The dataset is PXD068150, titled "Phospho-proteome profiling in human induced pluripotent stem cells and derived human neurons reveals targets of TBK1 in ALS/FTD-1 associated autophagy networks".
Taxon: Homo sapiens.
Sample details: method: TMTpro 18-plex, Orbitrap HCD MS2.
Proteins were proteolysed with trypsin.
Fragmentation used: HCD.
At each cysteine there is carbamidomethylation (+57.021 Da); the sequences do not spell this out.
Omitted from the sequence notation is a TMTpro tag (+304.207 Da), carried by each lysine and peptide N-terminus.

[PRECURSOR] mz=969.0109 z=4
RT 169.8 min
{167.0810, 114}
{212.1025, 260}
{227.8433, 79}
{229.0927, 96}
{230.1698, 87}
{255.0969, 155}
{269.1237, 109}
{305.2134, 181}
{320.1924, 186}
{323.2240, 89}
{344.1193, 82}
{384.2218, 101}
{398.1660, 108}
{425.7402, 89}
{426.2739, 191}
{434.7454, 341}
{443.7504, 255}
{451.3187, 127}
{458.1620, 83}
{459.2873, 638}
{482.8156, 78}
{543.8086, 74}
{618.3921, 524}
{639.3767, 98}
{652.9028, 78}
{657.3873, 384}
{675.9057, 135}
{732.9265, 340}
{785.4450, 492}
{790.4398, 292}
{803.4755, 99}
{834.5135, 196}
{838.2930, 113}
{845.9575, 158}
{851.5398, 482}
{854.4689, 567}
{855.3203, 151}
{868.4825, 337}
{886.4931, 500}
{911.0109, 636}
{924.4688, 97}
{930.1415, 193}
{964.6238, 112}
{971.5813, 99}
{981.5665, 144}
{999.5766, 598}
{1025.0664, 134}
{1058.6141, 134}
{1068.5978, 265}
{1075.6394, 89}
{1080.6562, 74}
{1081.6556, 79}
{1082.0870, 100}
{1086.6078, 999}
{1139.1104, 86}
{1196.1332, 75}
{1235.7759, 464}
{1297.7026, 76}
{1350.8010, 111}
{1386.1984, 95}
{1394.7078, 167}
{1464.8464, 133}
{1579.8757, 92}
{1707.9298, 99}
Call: PGPTQTLSPNGENNNDIIQDNNGTIIPFRK (high, 90%)
Modified residues: only the fixed ones
Matched intensity: 58%
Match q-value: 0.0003
Protein: Microtubule-associated protein RP/EB family member 2 (MAPRE2, Q15555)
Location: 2-31
Taxon: Homo sapiens
Measured neutral mass: 3872.014 Da
Order not shown by the fragments: P1-G2, P3-T4, P9-N10, G11-N22, G23-I25, P27-R29
Peak annotations:
{167.0810, 114} [n/a]
{212.1025, 260} [PN internal]
{227.8433, 79} [n/a]
{229.0927, 96} [NN internal]
{230.1698, 87} [n/a]
{255.0969, 155} [n/a]
{269.1237, 109} [PNG internal]
{305.2134, 181} [intact tag]
{320.1924, 186} [n/a]
{323.2240, 89} [n/a]
{344.1193, 82} [NND internal]
{384.2218, 101} [n/a]
{398.1660, 108} [PNGE internal]
{425.7402, 89} [n/a]
{426.2739, 191} [y_4++]
{434.7454, 341} [n/a]
{443.7504, 255} [n/a]
{451.3187, 127} [y_1]
{458.1620, 83} [NNND internal]
{459.2873, 638} [b_2]
{482.8156, 78} [y_5++]
{543.8086, 74} [n/a]
{618.3921, 524} [y_8++]
{639.3767, 98} [b_4-H2O]
{652.9028, 78} [n/a]
{657.3873, 384} [b_4]
{675.9057, 135} [n/a]
{732.9265, 340} [n/a]
{785.4450, 492} [b_5]
{790.4398, 292} [n/a]
{803.4755, 99} [n/a]
{834.5135, 196} [y_4-NH3]
{838.2930, 113} [n/a]
{845.9575, 158} [n/a]
{851.5398, 482} [y_4]
{854.4689, 567} [n/a]
{855.3203, 151} [n/a]
{868.4825, 337} [b_6-H2O]
{886.4931, 500} [b_6]
{911.0109, 636} [n/a]
{924.4688, 97} [n/a]
{930.1415, 193} [n/a]
{964.6238, 112} [y_5]
{971.5813, 99} [a_7]
{981.5665, 144} [b_7-H2O]
{999.5766, 598} [b_7]
{1025.0664, 134} [n/a]
{1058.6141, 134} [a_8]
{1068.5978, 265} [b_8-H2O]
{1075.6394, 89} [n/a]
{1080.6562, 74} [n/a]
{1081.6556, 79} [n/a]
{1082.0870, 100} [n/a]
{1086.6078, 999} [b_8]
{1139.1104, 86} [n/a]
{1196.1332, 75} [n/a]
{1235.7759, 464} [y_8]
{1297.7026, 76} [b_10]
{1350.8010, 111} [n/a]
{1386.1984, 95} [n/a]
{1394.7078, 167} [n/a]
{1464.8464, 133} [n/a]
{1579.8757, 92} [n/a]
{1707.9298, 99} [n/a]